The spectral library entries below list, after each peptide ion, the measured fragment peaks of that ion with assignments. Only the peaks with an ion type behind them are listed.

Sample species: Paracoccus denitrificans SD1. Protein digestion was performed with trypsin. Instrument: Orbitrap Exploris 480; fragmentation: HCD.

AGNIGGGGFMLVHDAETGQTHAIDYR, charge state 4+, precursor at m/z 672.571
200.139	19	int NI-CO
228.134	7	int NI
243.109	69	b3
338.182	100	y2
453.211	8	y3
566.294	8	y4
637.332	16	y5
738.836	13	y13 2+
739.344	19	y13 2+ 13C
759.026	9	y21 3+
774.392	12	y6
778.032	33	y22 3+
807.368	36	y14 2+
856.902	18	y15 2+
913.440	14	y16 2+
978.963	9	y17 2+
Posterior probability: 0.99

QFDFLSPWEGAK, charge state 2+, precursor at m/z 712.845
101.071	10	a1
120.081	100	Imm-F
129.102	7	y1-H2O
130.086	5	y1-NH3
147.113	13	y1
235.107	9	int FD-CO
248.139	38	a2
258.123	12	b2-H2O
259.107	18	b2-NH3
263.103	8	int FD
275.171	27	y3
276.134	13	b2
284.139	8	int PW
373.150	22	b3-H2O
374.134	29	b3-NH3
391.161	11	b3
404.214	17	y4
413.181	11	int PWE
500.212	5	int SPWE
520.219	11	b4-H2O
521.203	16	b4-NH3
590.293	9	y5
633.303	9	b5-H2O
687.345	81	y6
703.839	55	parent-H2O 2+
720.332	9	b6-H2O
721.326	5	b6-NH3
756.364	7	y7-H2O
774.377	90	y7
887.461	44	y8
1034.530	19	y9
1132.512	5	b9-H2O
1149.557	39	y10
1296.633	5	y11
Posterior probability: 0.99

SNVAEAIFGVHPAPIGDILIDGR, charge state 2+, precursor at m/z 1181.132
202.083	8	b2
232.140	46	y2
301.150	8	b3
347.166	7	y3
372.188	8	b4
501.230	5	b5
555.243	6	b6-NH3
572.268	26	b6
678.374	4	y13-H2O 2+
685.353	13	b7
686.427	14	y6
765.427	4	y15 2+
765.924	5	y15 2+ 13C
832.425	6	b8
838.955	10	y16 2+
872.421	5	b9-NH3
889.442	11	b9
895.505	4	y17 2+
931.022	7	y18 2+
988.501	11	b10
1068.603	22	y10
1097.572	7	a11
1125.568	35	b11
1139.642	8	y11
1172.123	6	parent-H2O 2+
1236.694	100	y12
1293.654	8	b13
1373.754	50	y13
1472.825	5	y14
1529.843	22	y15
1675.833	7	b17
1676.897	30	y16
1790.005	6	y17
2130.138	12	b21
Posterior probability: 0.99

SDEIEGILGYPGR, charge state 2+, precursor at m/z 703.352
102.055	20	Imm-E
175.119	25	y1
203.066	58	b2
300.155	29	int IEG
329.193	68	y3
332.109	98	b3
445.192	21	b4
492.257	18	y4
549.278	97	y5
631.254	15	b6
662.362	100	y6
775.446	18	y7
832.467	97	y8
944.492	26	y9-NH3
961.509	97	y9
Posterior probability: 0.99